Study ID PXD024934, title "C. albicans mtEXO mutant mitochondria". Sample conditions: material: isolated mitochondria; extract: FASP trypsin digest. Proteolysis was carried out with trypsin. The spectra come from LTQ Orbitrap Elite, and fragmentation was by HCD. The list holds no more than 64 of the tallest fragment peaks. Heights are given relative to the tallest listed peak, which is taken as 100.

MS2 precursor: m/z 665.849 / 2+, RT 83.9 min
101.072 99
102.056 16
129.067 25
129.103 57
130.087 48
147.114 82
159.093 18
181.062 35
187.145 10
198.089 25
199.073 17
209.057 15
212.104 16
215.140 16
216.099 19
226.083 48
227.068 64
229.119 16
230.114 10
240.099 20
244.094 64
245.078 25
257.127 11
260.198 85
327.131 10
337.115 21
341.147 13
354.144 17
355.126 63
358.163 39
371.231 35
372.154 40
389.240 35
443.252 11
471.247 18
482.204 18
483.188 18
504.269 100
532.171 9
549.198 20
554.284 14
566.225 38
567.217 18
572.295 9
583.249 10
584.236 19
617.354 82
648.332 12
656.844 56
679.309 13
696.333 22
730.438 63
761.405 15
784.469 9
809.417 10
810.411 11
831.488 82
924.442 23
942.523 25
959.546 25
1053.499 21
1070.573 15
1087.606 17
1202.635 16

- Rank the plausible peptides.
  1. QDQQTLIDELK [confident]

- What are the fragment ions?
  101.072 a1; 102.056 immonium E; 129.103 y1-H2O; 130.087 y1-NH3; 147.114 y1; 187.145 TL-CO internal; 212.104 QT-H2O internal; 215.140 TL internal; 216.099 a2; 226.083 b2-H2O; 227.068 b2-NH3; 229.119 ID internal; 230.114 QT internal; 244.094 b2; 245.078 DE internal; 257.127 QQ internal; 260.198 y2; 354.144 b3-H2O; 355.126 b3-NH3; 358.163 IDE internal; 371.231 y3-H2O; 372.154 b3; 389.240 y3; 443.252 TLID internal; 471.247 LIDE internal; 482.204 b4-H2O; 483.188 b4-NH3; 504.269 y4; 583.249 b5-H2O; 584.236 b5-NH3; 617.354 y5; 656.844 parent-H2O++; 696.333 b6-H2O; 730.438 y6; 809.417 b7-H2O; 810.411 b7-NH3; 831.488 y7; 924.442 b8-H2O; 942.523 y8-NH3; 959.546 y8; 1053.499 b9-H2O; 1070.573 y9-NH3; 1087.606 y9; 1202.635 y10